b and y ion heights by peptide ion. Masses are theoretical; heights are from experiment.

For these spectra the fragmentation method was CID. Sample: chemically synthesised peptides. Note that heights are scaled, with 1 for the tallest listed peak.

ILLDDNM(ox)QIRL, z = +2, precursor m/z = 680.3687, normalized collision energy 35
- 227.175 / 0.194 b2
- 288.203 / 0.534 y2
- 340.259 / 0.074 b3
- 395.716 / 0.002 y6 2+
- 401.287 / 0.131 y3
- 453.229 / 0.010 y7 2+
- 455.286 / 0.073 b4
- 510.743 / 0.026 y8 2+
- 529.346 / 0.133 y4
- 567.285 / 1.000 y9 2+
- 570.313 / 0.085 b5
- 614.821 / 0.863 b10 2+
- 623.827 / 0.410 y10 2+
- 684.356 / 0.003 b6
- 790.424 / 0.155 y6
- 831.392 / 0.044 b7
- 905.451 / 0.204 y7
- 959.450 / 0.070 b8
- 1020.478 / 0.519 y8
- 1072.534 / 0.311 b9
- 1133.562 / 0.435 y9
- 1228.635 / 0.039 b10
- 1246.646 / 0.016 y10

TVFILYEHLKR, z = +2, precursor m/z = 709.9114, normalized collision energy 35
- 201.123 / 0.012 b2
- 303.214 / 0.125 y2
- 348.192 / 0.210 b3
- 416.298 / 0.119 y3
- 423.235 / 0.024 y6 2+
- 461.276 / 0.149 b4
- 479.777 / 0.090 y7 2+
- 502.266 / 0.012 b8 2+
- 536.319 / 0.188 y8 2+
- 553.357 / 0.325 y4
- 558.808 / 0.008 b9 2+
- 574.360 / 0.065 b5
- 609.853 / 1.000 y9 2+
- 622.856 / 0.023 b10 2+
- 659.388 / 0.048 y10 2+
- 682.399 / 0.376 y5
- 737.423 / 0.020 b6
- 845.463 / 0.807 y6
- 866.466 / 0.033 b7
- 958.547 / 0.608 y7
- 1003.525 / 0.099 b8
- 1071.631 / 0.143 y8
- 1116.609 / 0.189 b9
- 1218.699 / 0.152 y9
- 1244.704 / 0.149 b10
- 1317.768 / 0.001 y10

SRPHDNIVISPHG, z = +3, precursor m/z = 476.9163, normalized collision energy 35
- 171.100 / 0.006 b3 2+
- 199.095 / 0.006 y4 2+
- 213.098 / 0.096 y2
- 239.630 / 0.024 b4 2+
- 244.140 / 0.029 b2
- 255.637 / 0.018 y5 2+
- 297.143 / 0.115 b5 2+
- 305.171 / 0.032 y6 2+
- 310.151 / 0.107 y3
- 341.193 / 0.010 b3
- 354.165 / 0.542 b6 2+
- 397.183 / 0.754 y4
- 410.707 / 1.000 b7 2+
- 418.735 / 0.034 y8 2+
- 460.241 / 0.368 b8 2+
- 510.267 / 0.484 y5
- 516.783 / 0.086 b9 2+
- 560.299 / 0.102 b10 2+
- 593.279 / 0.101 b5
- 593.304 / 0.101 y11 2+
- 608.825 / 0.052 b11 2+
- 609.336 / 0.595 y6
- 671.355 / 0.009 y12 2+
- 677.355 / 0.077 b12 2+
- 707.322 / 0.049 b6
- 722.420 / 0.067 y7
- 820.406 / 0.045 b7
- 836.462 / 0.033 y8
- 919.474 / 0.023 b8
- 951.489 / 0.007 y9
- 1032.558 / 0.001 b9
- 1119.591 / 0.001 b10

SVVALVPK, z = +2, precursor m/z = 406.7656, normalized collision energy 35
- 147.113 / 0.008 y1
- 187.108 / 0.334 b2
- 244.166 / 0.061 y2
- 264.181 / 0.001 y5 2+
- 286.176 / 0.065 b3
- 313.715 / 0.064 y6 2+
- 343.234 / 0.055 y3
- 357.213 / 0.029 b4
- 363.250 / 0.010 y7 2+
- 456.318 / 0.038 y4
- 470.297 / 0.043 b5
- 527.355 / 0.130 y5
- 569.366 / 0.048 b6
- 626.424 / 1.000 y6
- 666.419 / 0.008 b7
- 725.492 / 0.002 y7

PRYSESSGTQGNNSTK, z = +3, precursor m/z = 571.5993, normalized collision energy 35
- 168.100 / 0.001 y3 2+
- 248.160 / 0.044 y2
- 252.632 / 0.006 b4 2+
- 254.161 / 0.031 b2
- 282.143 / 0.007 y5 2+
- 317.153 / 0.056 b5 2+
- 335.193 / 0.082 y3
- 360.669 / 0.055 b6 2+
- 374.683 / 0.186 y7 2+
- 404.185 / 0.041 b7 2+
- 417.224 / 0.014 b3
- 425.207 / 0.164 y8 2+
- 432.696 / 0.051 b8 2+
- 449.235 / 0.073 y4
- 453.717 / 0.132 y9 2+
- 483.220 / 0.344 b9 2+
- 497.233 / 0.084 y10 2+
- 504.257 / 0.031 b4
- 540.749 / 0.136 y11 2+
- 547.249 / 0.918 b10 2+
- 563.278 / 0.162 y5
- 605.271 / 0.011 y12 2+
- 620.300 / 1.000 y6
- 633.299 / 0.191 b5
- 648.787 / 0.012 y13 2+
- 689.803 / 0.079 b13 2+
- 720.331 / 0.127 b6
- 730.318 / 0.086 y14 2+
- 733.319 / 0.114 b14 2+
- 748.358 / 0.451 y7
- 783.843 / 0.098 b15 2+
- 807.363 / 0.309 b7
- 808.369 / 0.122 y15 2+
- 849.406 / 0.099 y8
- 864.385 / 0.156 b8
- 906.428 / 0.058 y9
- 965.432 / 0.104 b9
- 993.460 / 0.011 y10
- 1080.492 / 0.006 y11
- 1093.491 / 0.009 b10

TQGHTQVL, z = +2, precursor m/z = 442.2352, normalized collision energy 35
- 132.102 / 0.041 y1
- 230.114 / 0.089 b2
- 231.170 / 0.118 y2
- 263.124 / 0.002 b5 2+
- 287.135 / 0.002 b3
- 327.154 / 0.059 b6 2+
- 359.229 / 0.083 y3
- 376.688 / 1.000 b7 2+
- 391.711 / 0.008 y7 2+
- 424.194 / 0.194 b4
- 460.277 / 0.011 y4
- 525.242 / 0.012 b5
- 597.336 / 0.004 y5
- 653.300 / 0.214 b6
- 654.357 / 0.246 y6
- 752.369 / 0.304 b7
- 782.416 / 0.003 y7

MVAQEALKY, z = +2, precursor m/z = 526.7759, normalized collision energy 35
- 182.081 / 0.286 y1
- 231.116 / 0.223 b2
- 302.153 / 0.060 b3
- 310.176 / 0.390 y2
- 312.174 / 0.001 y5 2+
- 376.203 / 0.001 y6 2+
- 411.721 / 0.035 y7 2+
- 423.260 / 0.088 y3
- 430.212 / 0.052 b4
- 436.239 / 0.314 b8 2+
- 461.256 / 0.010 y8 2+
- 494.297 / 0.070 y4
- 559.254 / 0.056 b5
- 623.340 / 0.104 y5
- 630.292 / 0.102 b6
- 743.376 / 0.958 b7
- 751.398 / 0.117 y6
- 822.436 / 1.000 y7
- 871.471 / 0.775 b8
- 921.504 / 0.092 y8

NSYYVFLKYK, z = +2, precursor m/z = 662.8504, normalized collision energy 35
- 202.082 / 0.047 b2
- 310.176 / 0.211 y2
- 365.146 / 0.465 b3
- 399.250 / 0.006 y6 2+
- 438.271 / 0.154 y3
- 480.781 / 0.037 y7 2+
- 508.266 / 0.006 b8 2+
- 528.209 / 0.139 b4
- 551.355 / 0.208 y4
- 562.313 / 0.590 y8 2+
- 589.798 / 0.014 b9 2+
- 605.829 / 0.435 y9 2+
- 627.277 / 0.134 b5
- 698.424 / 0.659 y5
- 774.346 / 0.055 b6
- 797.492 / 0.759 y6
- 887.430 / 0.070 b7
- 960.555 / 1.000 y7
- 1015.525 / 0.036 b8
- 1123.619 / 0.363 y8
- 1178.588 / 0.111 b9
- 1210.651 / 0.022 y9

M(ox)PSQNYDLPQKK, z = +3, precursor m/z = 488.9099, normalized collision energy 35
- 147.113 / 0.057 y1
- 202.137 / 0.009 y3 2+
- 245.095 / 0.384 b2
- 250.663 / 0.166 y4 2+
- 275.208 / 0.030 y2
- 307.205 / 1.000 y5 2+
- 332.127 / 0.039 b3
- 364.719 / 0.134 y6 2+
- 403.266 / 0.073 y3
- 446.250 / 0.162 y7 2+
- 460.186 / 0.516 b4
- 500.319 / 0.545 y4
- 503.272 / 0.192 y8 2+
- 567.301 / 0.106 y9 2+
- 574.229 / 0.144 b5
- 610.817 / 0.600 y10 2+
- 613.403 / 0.131 y5
- 659.344 / 0.751 y11 2+
- 728.430 / 0.215 y6
- 737.292 / 0.015 b6
- 852.319 / 0.357 b7
- 891.493 / 0.019 y7
- 965.403 / 0.033 b8
- 1005.536 / 0.004 y8